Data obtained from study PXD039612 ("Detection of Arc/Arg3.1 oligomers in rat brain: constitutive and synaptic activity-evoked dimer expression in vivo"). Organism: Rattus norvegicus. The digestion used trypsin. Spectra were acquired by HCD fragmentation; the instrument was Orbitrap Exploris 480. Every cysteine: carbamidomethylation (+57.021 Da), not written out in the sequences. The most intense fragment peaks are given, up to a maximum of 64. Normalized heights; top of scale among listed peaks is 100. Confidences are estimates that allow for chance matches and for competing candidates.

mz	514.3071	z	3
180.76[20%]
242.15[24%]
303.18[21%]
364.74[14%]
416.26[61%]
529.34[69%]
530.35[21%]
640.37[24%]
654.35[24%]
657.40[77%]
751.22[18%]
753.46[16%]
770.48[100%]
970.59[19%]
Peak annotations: y2 +QR at 303.18, y3 +I at 416.26, y4 +L at 529.34, y5 +Q at 657.40, y6 +L at 770.48, y8 +TV at 970.59, y5-17 at 640.37, y6-17 at 753.46, b6-18 at 654.35, internal LQ at 242.15
Sequence: ETVLQTVLQLIQR
P(correct): 0.99
PTMs: none | Chemical formula: C68H121N19O21 | Matched intensity: 86% | Backbone bonds with an ion: 6 of 12 | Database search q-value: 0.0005 | Stretches of unproven order: E1-Q5, T6-V7, Q12-R13